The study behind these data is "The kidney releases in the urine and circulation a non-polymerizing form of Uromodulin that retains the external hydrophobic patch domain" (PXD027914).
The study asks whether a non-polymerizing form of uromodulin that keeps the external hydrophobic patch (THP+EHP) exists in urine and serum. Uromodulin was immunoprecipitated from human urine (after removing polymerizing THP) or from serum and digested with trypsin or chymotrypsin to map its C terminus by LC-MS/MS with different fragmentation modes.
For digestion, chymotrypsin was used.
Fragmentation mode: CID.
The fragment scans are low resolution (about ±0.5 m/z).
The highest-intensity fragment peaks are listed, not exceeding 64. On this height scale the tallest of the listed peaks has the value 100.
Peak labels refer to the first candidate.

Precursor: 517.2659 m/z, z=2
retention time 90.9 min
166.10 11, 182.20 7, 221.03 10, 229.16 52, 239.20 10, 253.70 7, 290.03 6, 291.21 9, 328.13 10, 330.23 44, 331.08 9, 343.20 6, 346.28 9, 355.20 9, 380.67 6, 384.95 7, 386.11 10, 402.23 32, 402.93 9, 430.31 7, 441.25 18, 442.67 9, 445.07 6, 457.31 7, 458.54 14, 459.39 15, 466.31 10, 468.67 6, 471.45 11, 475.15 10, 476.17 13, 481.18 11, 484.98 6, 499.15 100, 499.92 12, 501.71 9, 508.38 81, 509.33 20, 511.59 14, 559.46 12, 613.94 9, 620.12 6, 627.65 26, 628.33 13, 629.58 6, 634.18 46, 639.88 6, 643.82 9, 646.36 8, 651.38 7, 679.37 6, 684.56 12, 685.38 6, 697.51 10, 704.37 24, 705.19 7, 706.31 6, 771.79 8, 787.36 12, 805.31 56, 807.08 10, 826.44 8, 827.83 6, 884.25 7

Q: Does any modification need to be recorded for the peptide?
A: Affirmative: oxidation on M4.

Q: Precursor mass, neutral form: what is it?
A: 1032.517 Da, i.e. (m/z − 1.00728) × 2.

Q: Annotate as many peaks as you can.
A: 330.23 -> y3, 559.46 -> y5, 328.13 -> b3, 475.15 -> b4, 704.37 -> b6, 441.25 -> y4-17, 457.31 -> b4-18, 229.16 -> y2 or b2, 787.36 -> b7-18 or y7-18, 805.31 -> y7 or b7, 508.38 -> p-18^2+, 705.19 -> b6 13C

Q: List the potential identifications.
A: DIVM[Oxidation]TQTPL (prob. 99%)

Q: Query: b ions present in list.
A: b3, b4 and b6.

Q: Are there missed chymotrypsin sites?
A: None were missed.

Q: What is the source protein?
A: Probable non-functional immunoglobulin kappa variable 2D-24 (IGKV2D-24, A0A075B6R9), residues 21 to 29; the same sequence is also encoded elsewhere (other genes: 4).

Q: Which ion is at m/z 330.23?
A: The peak at m/z 330.23 is the ion y3, which here means the last 3 residues (TPL), charge 1+.